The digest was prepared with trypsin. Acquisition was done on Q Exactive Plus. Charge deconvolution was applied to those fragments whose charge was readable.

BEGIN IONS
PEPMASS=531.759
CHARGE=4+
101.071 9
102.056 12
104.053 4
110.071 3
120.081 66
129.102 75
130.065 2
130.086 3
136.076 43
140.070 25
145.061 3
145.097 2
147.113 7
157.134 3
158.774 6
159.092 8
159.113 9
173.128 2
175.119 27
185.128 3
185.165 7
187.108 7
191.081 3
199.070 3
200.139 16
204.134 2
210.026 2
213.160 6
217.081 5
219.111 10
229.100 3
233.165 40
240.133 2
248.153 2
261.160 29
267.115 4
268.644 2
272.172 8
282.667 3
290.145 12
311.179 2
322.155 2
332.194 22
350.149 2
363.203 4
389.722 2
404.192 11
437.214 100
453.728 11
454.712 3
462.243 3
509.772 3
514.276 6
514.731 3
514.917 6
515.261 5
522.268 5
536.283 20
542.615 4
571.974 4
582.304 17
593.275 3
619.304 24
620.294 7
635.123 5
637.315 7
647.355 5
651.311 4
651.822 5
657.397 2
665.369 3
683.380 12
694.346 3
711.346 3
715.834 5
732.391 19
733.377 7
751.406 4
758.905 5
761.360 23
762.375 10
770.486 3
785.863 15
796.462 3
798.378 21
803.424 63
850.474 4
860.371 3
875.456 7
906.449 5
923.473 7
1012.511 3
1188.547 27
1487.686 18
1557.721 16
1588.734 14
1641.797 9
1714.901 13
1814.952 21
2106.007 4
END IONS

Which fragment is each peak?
{"y(1)": 175.119, "y(2)": 290.145, "y(3)": 437.214, "y(3)++": 219.111, "y(4)": 536.283, "y(4)++": 268.644, "y(6)": 694.346, "y(11)++": 637.315, "b(2)": 200.139, "b(3)": 363.203, "b(10)": 1188.547, "b(11)++": 651.311, "b(12)++": 715.834, "b(13)": 1487.686, "b(14)": 1588.734, "y(5)-NH3": 620.294, "y(10)-NH3++": 593.275, "y(14)-H2O": 1557.721, "b(14)-H2O++": 785.863, "immonium E": 102.056, "immonium H": 110.071, "immonium F": 120.081, "immonium Y": 136.076, "immonium W": 159.092}

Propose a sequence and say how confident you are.
#1 AKYWSTNAHEIEGTVFDR: very high

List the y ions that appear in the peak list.
y1, y2, y3, y4, y6 and y11.

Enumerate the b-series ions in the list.
b2, b3, b10, b11, b12, b13 and b14.

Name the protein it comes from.
Oxysterol-binding protein-related protein 3 (OSBPL3, Q9H4L5), residues 725 to 742.